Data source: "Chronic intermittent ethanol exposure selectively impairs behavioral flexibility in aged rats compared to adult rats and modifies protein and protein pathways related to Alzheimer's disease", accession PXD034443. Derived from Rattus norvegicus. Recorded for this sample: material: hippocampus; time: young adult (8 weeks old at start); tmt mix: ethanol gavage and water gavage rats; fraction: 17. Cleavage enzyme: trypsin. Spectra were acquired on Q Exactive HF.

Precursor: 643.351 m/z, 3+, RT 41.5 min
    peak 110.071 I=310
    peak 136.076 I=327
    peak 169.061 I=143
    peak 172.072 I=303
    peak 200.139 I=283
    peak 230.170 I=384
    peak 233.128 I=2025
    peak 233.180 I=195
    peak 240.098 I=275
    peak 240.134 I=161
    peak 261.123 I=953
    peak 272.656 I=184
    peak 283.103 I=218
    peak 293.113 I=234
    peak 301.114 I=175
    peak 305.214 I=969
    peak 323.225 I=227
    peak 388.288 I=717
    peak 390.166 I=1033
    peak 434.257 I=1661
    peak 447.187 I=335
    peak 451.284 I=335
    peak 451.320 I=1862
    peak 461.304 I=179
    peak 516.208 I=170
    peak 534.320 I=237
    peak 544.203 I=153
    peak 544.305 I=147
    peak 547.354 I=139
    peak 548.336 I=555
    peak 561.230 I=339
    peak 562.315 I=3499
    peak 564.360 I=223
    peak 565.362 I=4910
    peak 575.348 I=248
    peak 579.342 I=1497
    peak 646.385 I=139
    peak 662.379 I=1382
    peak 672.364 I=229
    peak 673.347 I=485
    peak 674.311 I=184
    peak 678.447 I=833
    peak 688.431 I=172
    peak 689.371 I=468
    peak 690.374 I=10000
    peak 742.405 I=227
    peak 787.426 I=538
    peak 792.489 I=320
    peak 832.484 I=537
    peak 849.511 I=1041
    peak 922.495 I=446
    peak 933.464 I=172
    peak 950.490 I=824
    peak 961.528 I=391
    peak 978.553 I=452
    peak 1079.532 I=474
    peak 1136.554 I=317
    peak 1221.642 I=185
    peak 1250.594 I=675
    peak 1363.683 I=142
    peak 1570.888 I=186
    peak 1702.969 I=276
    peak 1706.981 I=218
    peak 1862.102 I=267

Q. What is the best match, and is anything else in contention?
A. [TMTpro]-EQQPYEGNINK[TMTpro]
Est. probability: 0.99

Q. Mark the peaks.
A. 690.374 is b3 | 565.362 is y2 | 562.315 is b2 | 233.128 is int PY-CO | 451.320 is y1 | 434.257 is b1 | 662.379 is a3 | 849.511 is y5 | 390.166 is int PYE | 305.214 is cleaved tag | 261.123 is int PY | 678.447 is y3 | 950.490 is b5 | 1250.594 is b8 | 548.336 is y2-NH3 | 787.426 is b4 | 832.484 is y5-NH3 | 673.347 is b3-NH3 | 1079.532 is b6 | 978.553 is y6 | 922.495 is a5 | 961.528 is y6-NH3 | 561.230 is int PYEGN | 447.187 is int PYEG | 136.076 is imm Y | 792.489 is y4 | 1136.554 is b7 | 172.072 is int GN | 534.320 is a2 | 293.113 is int YE | 672.364 is b3-H2O | 283.103 is int EGN-H2O | 1221.642 is y8-NH3 | 674.311 is int PYEGNI | 301.114 is int EGN | 933.464 is b5-NH3 | 544.305 is b2-H2O | 1363.683 is b9 | 547.354 is y2-H2O

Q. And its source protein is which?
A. Leucine-rich repeat-containing protein 7 (Lrrc7, P70587), residues 1345 to 1355; number of other genes with the same peptide: 4.

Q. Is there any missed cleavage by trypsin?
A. Count: 0.

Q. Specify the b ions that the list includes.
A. b1, b2, b3, b4, b5, b6, b7, b8 and b9.